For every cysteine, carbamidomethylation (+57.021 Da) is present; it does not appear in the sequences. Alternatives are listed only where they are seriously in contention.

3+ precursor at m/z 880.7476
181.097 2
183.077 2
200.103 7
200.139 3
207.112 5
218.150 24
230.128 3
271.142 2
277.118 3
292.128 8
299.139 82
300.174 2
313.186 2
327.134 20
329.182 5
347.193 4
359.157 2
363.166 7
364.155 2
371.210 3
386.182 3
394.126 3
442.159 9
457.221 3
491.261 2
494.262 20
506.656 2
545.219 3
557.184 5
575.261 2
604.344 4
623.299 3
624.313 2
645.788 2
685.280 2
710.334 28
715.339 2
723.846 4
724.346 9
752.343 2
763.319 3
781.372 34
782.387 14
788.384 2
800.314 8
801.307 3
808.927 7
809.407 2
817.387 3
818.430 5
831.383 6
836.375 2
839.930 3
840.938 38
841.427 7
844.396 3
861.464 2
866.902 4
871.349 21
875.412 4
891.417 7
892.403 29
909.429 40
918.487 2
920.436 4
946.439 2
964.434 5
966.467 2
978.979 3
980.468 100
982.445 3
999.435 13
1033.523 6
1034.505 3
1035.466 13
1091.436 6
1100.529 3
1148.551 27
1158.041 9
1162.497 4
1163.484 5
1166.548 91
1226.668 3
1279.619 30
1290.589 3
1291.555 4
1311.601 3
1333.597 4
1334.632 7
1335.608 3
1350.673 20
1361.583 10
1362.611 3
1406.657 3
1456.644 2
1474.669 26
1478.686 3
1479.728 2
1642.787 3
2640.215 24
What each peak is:
mz,ion
218.150,y2 +AK
347.193,y3 +E
494.262,y4 +F
623.299,y5 +E
710.334,y6 +S
781.372,y7 +A
909.429,y8 +Q
980.468,y9 +A
1166.548,y10 +W
1279.619,y11 +L
1350.673,y12 +A
327.134,b2 +YY
442.159,b3 +D
557.184,b4 +D
685.280,b5 +K
800.314,b6 +D
871.349,b7 +A
999.435,b8 +K
1162.497,b9 +Y
645.788,b10²⁺ +Q
1361.583,b11 +A
1474.669,b12 +L
200.139,y2-H2O
329.182,y3-H2O
891.417,y8-H2O
892.403,y8-NH3
1148.551,y10-H2O
575.261,y10-NH3²⁺
1033.523,y18-H2O²⁺
299.139,a2
1333.597,a11
2640.215,p
200.103,int(QA)
271.142,int(AQA)
277.118,int(EF)
292.128,int(YQ)
313.186,int(QAL)
359.157,int(DDK)
363.166,int(YQA)
371.210,int(ALW)
386.182,int(WAQ)
394.126,int(YDD)
457.221,int(WAQA)
491.261,int(AKYQ)
Best candidate: YYDDKDAKYQALWAQASEFEAK (0.99)
Explained intensity: 75%; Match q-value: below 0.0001

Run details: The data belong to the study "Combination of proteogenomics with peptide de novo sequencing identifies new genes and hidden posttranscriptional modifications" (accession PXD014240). Species: Sordaria macrospora. Enzymatic digestion was performed using trypsin.